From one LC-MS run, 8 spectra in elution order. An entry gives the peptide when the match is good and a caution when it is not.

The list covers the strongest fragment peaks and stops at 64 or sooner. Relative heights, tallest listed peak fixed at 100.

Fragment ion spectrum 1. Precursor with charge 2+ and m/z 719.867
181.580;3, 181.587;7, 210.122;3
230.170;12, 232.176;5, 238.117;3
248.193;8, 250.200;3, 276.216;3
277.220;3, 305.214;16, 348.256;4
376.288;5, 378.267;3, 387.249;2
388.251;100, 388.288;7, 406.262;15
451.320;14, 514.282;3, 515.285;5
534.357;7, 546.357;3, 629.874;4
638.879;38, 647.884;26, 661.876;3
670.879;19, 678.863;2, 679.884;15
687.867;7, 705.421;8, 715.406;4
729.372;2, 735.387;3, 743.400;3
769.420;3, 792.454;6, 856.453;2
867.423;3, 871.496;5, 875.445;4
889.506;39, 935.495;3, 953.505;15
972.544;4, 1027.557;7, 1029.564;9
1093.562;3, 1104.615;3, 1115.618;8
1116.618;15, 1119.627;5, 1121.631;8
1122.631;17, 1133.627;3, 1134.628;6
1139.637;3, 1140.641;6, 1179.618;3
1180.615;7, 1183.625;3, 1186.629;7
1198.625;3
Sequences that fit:
  (tmtpro)-T(ph)PSGNM(ox)K(tmtpro) 90%
Formula: C45[13C]14H102N11[15N]4O21PS
Bonds covered: 4 of 6
Organism: Plasmodium falciparum
Annotation:
181.580;3 ?, 181.587;7 ?, 210.122;3 ?
230.170;12 ?, 232.176;5 ?, 238.117;3 ?
248.193;8 ?, 250.200;3 ?, 276.216;3 ?
277.220;3 ?, 305.214;16 intact tag, 348.256;4 ?
376.288;5 ?, 378.267;3 ?, 387.249;2 ?
388.251;100 ?, 388.288;7 ?, 406.262;15 ?
451.320;14 y(1), 514.282;3 ?, 515.285;5 ?
534.357;7 y(2)-CH4SO, 546.357;3 ?, 629.874;4 ?
638.879;38 ?, 647.884;26 ?, 661.876;3 ?
670.879;19 p-H3PO4^2, 678.863;2 ?, 679.884;15 ?
687.867;7 p-CH4SO^2, 705.421;8 y(4)-CH4SO, 715.406;4 ?
729.372;2 ?, 735.387;3 ?, 743.400;3 b(5)-H3PO4
769.420;3 y(4), 792.454;6 y(5)-CH4SO, 856.453;2 y(5)
867.423;3 ?, 871.496;5 ?, 875.445;4 ?
889.506;39 y(6)-CH4SO, 935.495;3 y(6)-H2O, 953.505;15 y(6)
972.544;4 ?, 1027.557;7 ?, 1029.564;9 ?
1093.562;3 ?, 1104.615;3 ?, 1115.618;8 ?
1116.618;15 ?, 1119.627;5 ?, 1121.631;8 ?
1122.631;17 ?, 1133.627;3 ?, 1134.628;6 ?
1139.637;3 ?, 1140.641;6 ?, 1179.618;3 ?
1180.615;7 ?, 1183.625;3 ?, 1186.629;7 ?
1198.625;3 ?

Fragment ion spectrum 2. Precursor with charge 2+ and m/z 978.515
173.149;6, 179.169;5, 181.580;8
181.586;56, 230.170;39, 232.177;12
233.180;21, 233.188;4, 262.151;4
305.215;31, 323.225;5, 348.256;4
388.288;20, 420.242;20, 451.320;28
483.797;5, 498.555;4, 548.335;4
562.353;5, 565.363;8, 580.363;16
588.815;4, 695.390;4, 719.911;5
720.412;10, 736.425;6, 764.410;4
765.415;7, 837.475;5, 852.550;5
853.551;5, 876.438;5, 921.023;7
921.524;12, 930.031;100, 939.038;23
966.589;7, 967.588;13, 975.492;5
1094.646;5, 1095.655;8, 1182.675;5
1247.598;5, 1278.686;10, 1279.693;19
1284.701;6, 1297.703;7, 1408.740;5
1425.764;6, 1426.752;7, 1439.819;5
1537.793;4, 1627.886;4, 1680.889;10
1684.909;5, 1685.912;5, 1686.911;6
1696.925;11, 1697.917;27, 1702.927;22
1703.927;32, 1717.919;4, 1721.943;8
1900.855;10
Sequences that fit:
  (tmtpro)-DK(tmtpro)NQS(ph)DEK(tmtpro) 90%
Formula: C61[13C]21H138N15[15N]6O30P
Bonds covered: 7 of 7
Organism: Plasmodium falciparum
Annotation:
173.149;6 ?, 179.169;5 ?, 181.580;8 ?
181.586;56 ?, 230.170;39 ?, 232.177;12 ?
233.180;21 ?, 233.188;4 ?, 262.151;4 ?
305.215;31 intact tag, 323.225;5 ?, 348.256;4 ?
388.288;20 ?, 420.242;20 b(1), 451.320;28 y(1)
483.797;5 ?, 498.555;4 ?, 548.335;4 ?
562.353;5 y(2)-H2O, 565.363;8 ?, 580.363;16 y(2)
588.815;4 ?, 695.390;4 y(3), 719.911;5 y(7)-H3PO4^2
720.412;10 ?, 736.425;6 ?, 764.410;4 y(4)-H3PO4
765.415;7 ?, 837.475;5 ?, 852.550;5 b(2)
853.551;5 b(2) 13C, 876.438;5 ?, 921.023;7 ?
921.524;12 ?, 930.031;100 ?, 939.038;23 ?
966.589;7 b(3), 967.588;13 ?, 975.492;5 ?
1094.646;5 b(4), 1095.655;8 ?, 1182.675;5 ?
1247.598;5 ?, 1278.686;10 b(6)-H3PO4, 1279.693;19 ?
1284.701;6 ?, 1297.703;7 ?, 1408.740;5 ?
1425.764;6 ?, 1426.752;7 ?, 1439.819;5 ?
1537.793;4 ?, 1627.886;4 ?, 1680.889;10 ?
1684.909;5 ?, 1685.912;5 ?, 1686.911;6 ?
1696.925;11 ?, 1697.917;27 ?, 1702.927;22 ?
1703.927;32 ?, 1717.919;4 ?, 1721.943;8 ?
1900.855;10 ?

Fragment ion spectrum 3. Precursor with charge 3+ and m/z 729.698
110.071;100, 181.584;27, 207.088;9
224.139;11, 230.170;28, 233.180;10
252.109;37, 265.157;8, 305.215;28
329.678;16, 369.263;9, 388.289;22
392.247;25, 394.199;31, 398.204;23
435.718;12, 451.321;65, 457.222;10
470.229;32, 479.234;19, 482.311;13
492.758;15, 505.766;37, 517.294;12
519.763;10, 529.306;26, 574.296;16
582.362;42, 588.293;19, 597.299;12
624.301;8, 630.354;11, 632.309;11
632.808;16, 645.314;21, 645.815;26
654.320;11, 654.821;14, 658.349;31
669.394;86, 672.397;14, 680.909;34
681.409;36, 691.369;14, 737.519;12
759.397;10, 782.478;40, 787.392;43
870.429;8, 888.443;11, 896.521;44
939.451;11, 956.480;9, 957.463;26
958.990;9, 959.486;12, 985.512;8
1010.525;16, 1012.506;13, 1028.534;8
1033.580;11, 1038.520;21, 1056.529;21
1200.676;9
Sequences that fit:
  (tmtpro)-SHEETS(ph)VHNLSMK(tmtpro) 80%
  (tmtpro)-SHEET(ph)SVHNLSMK(tmtpro) 20%
Organism: Plasmodium falciparum
Annotation for the first candidate:
110.071;100 imm H, 181.584;27 ?, 207.088;9 ?
224.139;11 ?, 230.170;28 ?, 233.180;10 ?
252.109;37 int HN, 265.157;8 b(2)^2, 305.215;28 intact tag
329.678;16 b(3)^2, 369.263;9 ?, 388.289;22 ?
392.247;25 b(1), 394.199;31 b(4)^2, 398.204;23 ?
435.718;12 b(5)-H2O^2, 451.321;65 y(1), 457.222;10 ?
470.229;32 ?, 479.234;19 b(6)-H3PO4^2, 482.311;13 ?
492.758;15 ?, 505.766;37 ?, 517.294;12 y(6)^2
519.763;10 ?, 529.306;26 b(2), 574.296;16 ?
582.362;42 y(2), 588.293;19 ?, 597.299;12 b(8)-H3PO4^2
624.301;8 ?, 630.354;11 a(3), 632.309;11 ?
632.808;16 ?, 645.314;21 ?, 645.815;26 ?
654.320;11 b(9)-H3PO4^2, 654.821;14 b(9)-H3PO4^2 13C, 658.349;31 b(3)
669.394;86 y(3), 672.397;14 ?, 680.909;34 ?
681.409;36 ?, 691.369;14 ?, 737.519;12 ?
759.397;10 a(4), 782.478;40 y(4), 787.392;43 b(4)
870.429;8 b(5)-H2O, 888.443;11 b(5), 896.521;44 y(5)
939.451;11 ?, 956.480;9 ?, 957.463;26 b(6)-H3PO4
958.990;9 ?, 959.486;12 ?, 985.512;8 ?
1010.525;16 ?, 1012.506;13 ?, 1028.534;8 ?
1033.580;11 y(6), 1038.520;21 ?, 1056.529;21 b(7)-H3PO4
1200.676;9 ?

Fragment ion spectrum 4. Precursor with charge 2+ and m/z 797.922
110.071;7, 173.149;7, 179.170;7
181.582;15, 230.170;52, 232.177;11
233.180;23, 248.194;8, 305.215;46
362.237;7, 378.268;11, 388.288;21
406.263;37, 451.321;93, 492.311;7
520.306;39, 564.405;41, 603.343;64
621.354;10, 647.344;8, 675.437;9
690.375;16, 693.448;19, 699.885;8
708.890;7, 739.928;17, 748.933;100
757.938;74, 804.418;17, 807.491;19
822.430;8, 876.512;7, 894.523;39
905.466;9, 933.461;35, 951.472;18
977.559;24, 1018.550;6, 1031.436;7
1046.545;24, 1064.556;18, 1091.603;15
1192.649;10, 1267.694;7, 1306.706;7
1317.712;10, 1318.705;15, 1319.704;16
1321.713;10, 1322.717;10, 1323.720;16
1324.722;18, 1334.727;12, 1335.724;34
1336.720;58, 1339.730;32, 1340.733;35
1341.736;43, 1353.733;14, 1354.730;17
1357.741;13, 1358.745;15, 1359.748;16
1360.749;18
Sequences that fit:
  (tmtpro)-TNTS(ph)NELK(tmtpro) 95%
Formula: C52[13C]14H114N13[15N]4O25P
Bonds covered: 7 of 7
Organism: Plasmodium falciparum
Annotation:
110.071;7 ?, 173.149;7 ?, 179.170;7 ?
181.582;15 ?, 230.170;52 ?, 232.177;11 ?
233.180;23 ?, 248.194;8 ?, 305.215;46 intact tag
362.237;7 ?, 378.268;11 a(1), 388.288;21 ?
406.263;37 b(1), 451.321;93 y(1), 492.311;7 a(2)
520.306;39 b(2), 564.405;41 y(2), 603.343;64 b(3)-H2O
621.354;10 b(3), 647.344;8 ?, 675.437;9 y(3)-H2O
690.375;16 b(4)-H3PO4, 693.448;19 y(3), 699.885;8 ?
708.890;7 ?, 739.928;17 ?, 748.933;100 p-H3PO4^2
757.938;74 ?, 804.418;17 b(5)-H3PO4, 807.491;19 y(4)
822.430;8 ?, 876.512;7 y(5)-H3PO4, 894.523;39 ?
905.466;9 ?, 933.461;35 b(6)-H3PO4, 951.472;18 ?
977.559;24 y(6)-H3PO4, 1018.550;6 ?, 1031.436;7 b(6)
1046.545;24 b(7)-H3PO4, 1064.556;18 ?, 1091.603;15 y(7)-H3PO4
1192.649;10 ?, 1267.694;7 ?, 1306.706;7 ?
1317.712;10 ?, 1318.705;15 ?, 1319.704;16 ?
1321.713;10 ?, 1322.717;10 ?, 1323.720;16 ?
1324.722;18 ?, 1334.727;12 ?, 1335.724;34 ?
1336.720;58 ?, 1339.730;32 ?, 1340.733;35 ?
1341.736;43 ?, 1353.733;14 ?, 1354.730;17 ?
1357.741;13 ?, 1358.745;15 ?, 1359.748;16 ?
1360.749;18 ?

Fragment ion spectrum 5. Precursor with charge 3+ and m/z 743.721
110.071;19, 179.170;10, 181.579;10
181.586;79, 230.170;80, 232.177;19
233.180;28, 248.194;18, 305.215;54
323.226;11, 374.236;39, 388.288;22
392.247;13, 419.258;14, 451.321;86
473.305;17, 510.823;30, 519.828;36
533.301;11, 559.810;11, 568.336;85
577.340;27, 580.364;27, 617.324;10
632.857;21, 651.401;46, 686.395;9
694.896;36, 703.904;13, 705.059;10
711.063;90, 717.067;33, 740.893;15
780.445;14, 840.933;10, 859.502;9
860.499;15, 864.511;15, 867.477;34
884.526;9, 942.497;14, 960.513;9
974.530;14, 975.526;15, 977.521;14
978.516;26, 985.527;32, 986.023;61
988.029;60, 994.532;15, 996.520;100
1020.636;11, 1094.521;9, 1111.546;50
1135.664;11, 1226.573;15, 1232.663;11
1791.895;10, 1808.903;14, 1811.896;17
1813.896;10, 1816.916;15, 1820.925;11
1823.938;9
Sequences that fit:
  (tmtpro)-S(ph)VK(tmtpro)DDESEAEK(tmtpro) 99%
Formula: C73[13C]21H157N16[15N]6O36P
Bonds covered: 8 of 10
Organism: Plasmodium falciparum
Annotation:
110.071;19 ?, 179.170;10 ?, 181.579;10 ?
181.586;79 ?, 230.170;80 ?, 232.177;19 ?
233.180;28 ?, 248.194;18 ?, 305.215;54 intact tag
323.226;11 ?, 374.236;39 ?, 388.288;22 ?
392.247;13 ?, 419.258;14 ?, 451.321;86 y(1)
473.305;17 b(2)-H3PO4, 510.823;30 b(4)-H3PO4^2, 519.828;36 ?
533.301;11 ?, 559.810;11 b(4)^2, 568.336;85 b(5)-H3PO4^2
577.340;27 ?, 580.364;27 y(2), 617.324;10 b(5)^2
632.857;21 b(6)-H3PO4^2, 651.401;46 y(3), 686.395;9 ?
694.896;36 ?, 703.904;13 ?, 705.059;10 ?
711.063;90 p-H3PO4^3, 717.067;33 ?, 740.893;15 b(8)-H3PO4^2
780.445;14 y(4), 840.933;10 b(10)-H3PO4^2, 859.502;9 ?
860.499;15 ?, 864.511;15 ?, 867.477;34 y(5)
884.526;9 ?, 942.497;14 ?, 960.513;9 ?
974.530;14 ?, 975.526;15 ?, 977.521;14 ?
978.516;26 y(6)-H2O, 985.527;32 ?, 986.023;61 ?
988.029;60 ?, 994.532;15 ?, 996.520;100 y(6)
1020.636;11 b(4)-H3PO4, 1094.521;9 y(7)-NH3, 1111.546;50 y(7)
1135.664;11 b(5)-H3PO4, 1226.573;15 y(8), 1232.663;11 ?
1791.895;10 ?, 1808.903;14 ?, 1811.896;17 ?
1813.896;10 ?, 1816.916;15 ?, 1820.925;11 ?
1823.938;9 ?

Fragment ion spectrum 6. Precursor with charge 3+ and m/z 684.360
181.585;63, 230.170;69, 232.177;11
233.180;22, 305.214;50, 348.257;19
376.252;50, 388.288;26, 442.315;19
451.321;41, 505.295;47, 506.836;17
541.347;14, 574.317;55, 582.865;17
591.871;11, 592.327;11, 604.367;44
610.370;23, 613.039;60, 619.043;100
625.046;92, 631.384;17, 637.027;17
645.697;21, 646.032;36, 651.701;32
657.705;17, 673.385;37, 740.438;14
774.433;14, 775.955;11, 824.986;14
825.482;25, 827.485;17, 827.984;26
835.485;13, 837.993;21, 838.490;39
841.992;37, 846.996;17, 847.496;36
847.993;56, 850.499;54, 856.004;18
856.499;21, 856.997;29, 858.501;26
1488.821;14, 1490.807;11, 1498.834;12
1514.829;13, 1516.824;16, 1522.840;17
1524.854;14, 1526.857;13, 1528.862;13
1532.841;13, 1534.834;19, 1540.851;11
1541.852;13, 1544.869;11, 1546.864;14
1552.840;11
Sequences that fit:
  (tmtpro)-AES(ph)VTS(ph)EK(tmtpro)K(tmtpro) 85%
  (tmtpro)-AESVT(ph)S(ph)EK(tmtpro)K(tmtpro) 10%
Formula: C64[13C]21H148N14[15N]6O32P2
Bonds covered: 5 of 8
Organism: Plasmodium falciparum
Annotation for the first candidate:
181.585;63 ?, 230.170;69 ?, 232.177;11 ?
233.180;22 ?, 305.214;50 intact tag, 348.257;19 a(1)
376.252;50 b(1), 388.288;26 ?, 442.315;19 y(2)^2
451.321;41 y(1), 505.295;47 b(2), 506.836;17 y(3)^2
541.347;14 y(4)-H3PO4^2, 574.317;55 b(3)-H3PO4, 582.865;17 ?
591.871;11 y(5)-H3PO4^2, 592.327;11 ?, 604.367;44 ?
610.370;23 ?, 613.039;60 ?, 619.043;100 ?
625.046;92 ?, 631.384;17 ?, 637.027;17 ?
645.697;21 ?, 646.032;36 ?, 651.701;32 p-H3PO4^3
657.705;17 ?, 673.385;37 b(4)-H3PO4, 740.438;14 ?
774.433;14 b(5)-H3PO4, 775.955;11 ?, 824.986;14 ?
825.482;25 ?, 827.485;17 ?, 827.984;26 ?
835.485;13 ?, 837.993;21 ?, 838.490;39 ?
841.992;37 ?, 846.996;17 ?, 847.496;36 ?
847.993;56 ?, 850.499;54 ?, 856.004;18 ?
856.499;21 ?, 856.997;29 ?, 858.501;26 ?
1488.821;14 ?, 1490.807;11 ?, 1498.834;12 ?
1514.829;13 ?, 1516.824;16 ?, 1522.840;17 ?
1524.854;14 ?, 1526.857;13 ?, 1528.862;13 ?
1532.841;13 ?, 1534.834;19 ?, 1540.851;11 ?
1541.852;13 ?, 1544.869;11 ?, 1546.864;14 ?
1552.840;11 ?

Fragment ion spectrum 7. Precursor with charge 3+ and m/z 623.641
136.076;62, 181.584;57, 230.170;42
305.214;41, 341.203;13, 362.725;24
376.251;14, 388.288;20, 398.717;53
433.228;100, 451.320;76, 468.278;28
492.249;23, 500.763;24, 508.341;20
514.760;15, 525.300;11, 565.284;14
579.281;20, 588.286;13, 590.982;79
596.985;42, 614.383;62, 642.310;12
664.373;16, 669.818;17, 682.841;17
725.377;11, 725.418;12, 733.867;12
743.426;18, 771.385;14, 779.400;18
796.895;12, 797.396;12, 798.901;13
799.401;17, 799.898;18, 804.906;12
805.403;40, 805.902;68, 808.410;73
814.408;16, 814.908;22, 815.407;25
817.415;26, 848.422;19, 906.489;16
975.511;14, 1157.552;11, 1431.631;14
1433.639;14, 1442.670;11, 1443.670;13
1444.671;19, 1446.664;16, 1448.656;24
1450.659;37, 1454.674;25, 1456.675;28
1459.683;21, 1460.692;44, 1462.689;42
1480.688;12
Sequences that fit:
  (tmtpro)-YGRDS(ph)YEYK(tmtpro) 99%
Formula: C69[13C]14H124N15[15N]4O27P
Bonds covered: 8 of 8
Organism: Plasmodium falciparum
Annotation:
136.076;62 imm Y, 181.584;57 ?, 230.170;42 ?
305.214;41 intact tag, 341.203;13 b(3)^2, 362.725;24 ?
376.251;14 ?, 388.288;20 ?, 398.717;53 b(4)^2
433.228;100 b(5)-H3PO4^2, 451.320;76 y(1), 468.278;28 b(1)
492.249;23 ?, 500.763;24 ?, 508.341;20 ?
514.760;15 b(6)-H3PO4^2, 525.300;11 b(2), 565.284;14 ?
579.281;20 b(7)-H3PO4^2, 588.286;13 ?, 590.982;79 p-H3PO4^3
596.985;42 ?, 614.383;62 y(2), 642.310;12 ?
664.373;16 b(3)-NH3, 669.818;17 ?, 682.841;17 ?
725.377;11 ?, 725.418;12 y(3)-H2O, 733.867;12 ?
743.426;18 y(3), 771.385;14 ?, 779.400;18 b(4)-NH3
796.895;12 ?, 797.396;12 ?, 798.901;13 ?
799.401;17 ?, 799.898;18 ?, 804.906;12 ?
805.403;40 ?, 805.902;68 ?, 808.410;73 ?
814.408;16 ?, 814.908;22 ?, 815.407;25 ?
817.415;26 ?, 848.422;19 ?, 906.489;16 y(4)
975.511;14 y(5)-H3PO4, 1157.552;11 b(7)-H3PO4, 1431.631;14 ?
1433.639;14 ?, 1442.670;11 ?, 1443.670;13 ?
1444.671;19 ?, 1446.664;16 ?, 1448.656;24 ?
1450.659;37 ?, 1454.674;25 ?, 1456.675;28 ?
1459.683;21 ?, 1460.692;44 ?, 1462.689;42 ?
1480.688;12 ?

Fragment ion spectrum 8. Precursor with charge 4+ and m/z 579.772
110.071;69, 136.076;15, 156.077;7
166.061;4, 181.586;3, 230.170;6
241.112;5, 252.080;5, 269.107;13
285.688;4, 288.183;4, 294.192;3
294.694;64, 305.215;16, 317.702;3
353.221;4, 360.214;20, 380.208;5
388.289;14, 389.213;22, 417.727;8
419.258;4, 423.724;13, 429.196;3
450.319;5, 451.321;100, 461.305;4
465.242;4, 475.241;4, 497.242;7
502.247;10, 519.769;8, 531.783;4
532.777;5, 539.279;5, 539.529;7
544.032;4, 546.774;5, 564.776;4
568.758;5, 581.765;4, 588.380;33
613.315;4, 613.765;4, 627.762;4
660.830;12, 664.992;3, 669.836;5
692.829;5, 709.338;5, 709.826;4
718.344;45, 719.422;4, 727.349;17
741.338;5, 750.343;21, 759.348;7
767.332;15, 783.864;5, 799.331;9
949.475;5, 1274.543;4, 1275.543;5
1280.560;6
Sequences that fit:
  (tmtpro)-NRS(ph)DSM(ox)YLDDMHK(tmtpro) 65%
  (tmtpro)-NRSDS(ph)M(ox)YLDDMHK(tmtpro) 35%
Organism: Plasmodium falciparum
Annotation for the first candidate:
110.071;69 imm H, 136.076;15 imm Y, 156.077;7 ?
166.061;4 ?, 181.586;3 ?, 230.170;6 ?
241.112;5 int MH-CO, 252.080;5 ?, 269.107;13 int MH
285.688;4 ?, 288.183;4 b(2)^2, 294.192;3 ?
294.694;64 y(2)^2, 305.215;16 intact tag, 317.702;3 ?
353.221;4 ?, 360.214;20 y(3)^2, 380.208;5 b(4)-H3PO4^2
388.289;14 ?, 389.213;22 ?, 417.727;8 y(4)^2
419.258;4 b(1), 423.724;13 b(5)-H3PO4^2, 429.196;3 b(4)^2
450.319;5 ?, 451.321;100 y(1), 461.305;4 ?
465.242;4 ?, 475.241;4 y(5)^2, 497.242;7 b(6)-H3PO4^2
502.247;10 ?, 519.769;8 ?, 531.783;4 y(6)^2
532.777;5 ?, 539.279;5 ?, 539.529;7 ?
544.032;4 ?, 546.774;5 ?, 564.776;4 ?
568.758;5 ?, 581.765;4 ?, 588.380;33 y(2)
613.315;4 y(7)^2, 613.765;4 ?, 627.762;4 b(7)^2
660.830;12 ?, 664.992;3 ?, 669.836;5 ?
692.829;5 b(9)-H3PO4^2, 709.338;5 ?, 709.826;4 ?
718.344;45 ?, 719.422;4 y(3), 727.349;17 ?
741.338;5 ?, 750.343;21 b(10)-H3PO4^2, 759.348;7 ?
767.332;15 ?, 783.864;5 ?, 799.331;9 b(10)^2
949.475;5 y(5), 1274.543;4 ?, 1275.543;5 ?
1280.560;6 ?

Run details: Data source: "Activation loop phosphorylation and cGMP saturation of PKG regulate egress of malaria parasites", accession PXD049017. The origin of the sample is Plasmodium falciparum 3D7. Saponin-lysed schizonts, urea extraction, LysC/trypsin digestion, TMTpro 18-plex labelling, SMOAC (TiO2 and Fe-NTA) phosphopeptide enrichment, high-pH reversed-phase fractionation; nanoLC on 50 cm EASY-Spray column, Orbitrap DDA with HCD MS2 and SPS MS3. Conditions of this sample: strain: 3D7; material: schizonts; treatment: compound 2 for 2 h then washout for 15 min; extract: phosphopeptides (SMOAC TiO2 and Fe-NTA), high pH reversed-phase fraction; tmt mix: PKG-GFP control, pkg T695A and pkg T695E lines (rapamycin treated), 3 biological x 2 technical replicates; fraction: 4. Peptides were generated by digestion with trypsin. Recorded with HCD fragmentation (instrument: Orbitrap Eclipse).